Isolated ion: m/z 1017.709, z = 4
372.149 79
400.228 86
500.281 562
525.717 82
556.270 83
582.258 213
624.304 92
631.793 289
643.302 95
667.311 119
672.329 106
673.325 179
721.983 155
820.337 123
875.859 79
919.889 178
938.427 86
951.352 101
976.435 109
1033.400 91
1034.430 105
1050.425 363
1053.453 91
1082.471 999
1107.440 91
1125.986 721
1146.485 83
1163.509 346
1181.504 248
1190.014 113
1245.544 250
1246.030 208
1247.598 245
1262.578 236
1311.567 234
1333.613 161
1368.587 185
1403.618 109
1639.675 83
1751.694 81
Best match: AGGFDANSC[Carbamidomethyl]AVLVALDQQSPDIAQGVDEADDHEGDPLDR
Probability: 90%
Runners-up: n/a
Modified residues: carbamidomethylation on C9 | Molecular formula: C168H259N49O67S | Theoretical neutral mass: 4066.8087 Da | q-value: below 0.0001 | Neutral mass: 4066.807 Da | Order not shown by the fragments: A1-A10, D16-Q17, P20-D21, A23-Q24, G25-D30, H32-E33, G34-D35, P36-R39
Fragment matches: 372.15 -> internal-DQQ, 500.28 -> y4, 672.33 -> y6, 721.98 -> y20 3+, 820.34 -> y15 2+, 875.86 -> y16-NH3 2+, 919.89 -> y17 2+, 938.43 -> y8, 951.35 -> b10, 976.44 -> y18 2+, 1033.40 -> b11-NH3, 1050.43 -> b11, 1053.45 -> y9, 1082.47 -> y20 2+, 1125.99 -> y21 2+, 1146.49 -> b12-NH3, 1163.51 -> b12, 1181.50 -> y22-NH3 2+, 1190.01 -> y22 2+, 1245.54 -> b13-NH3, 1262.58 -> b13, 1311.57 -> y24 2+, 1333.61 -> b14, 1403.62 -> y26 2+, 1639.68 -> y15

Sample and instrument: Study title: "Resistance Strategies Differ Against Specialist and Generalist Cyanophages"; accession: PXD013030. Sample details: organism: Synechococcus; treatment: cyanophage infection. Proteins were proteolysed with trypsin. Instrument: Q Exactive; fragmentation: HCD.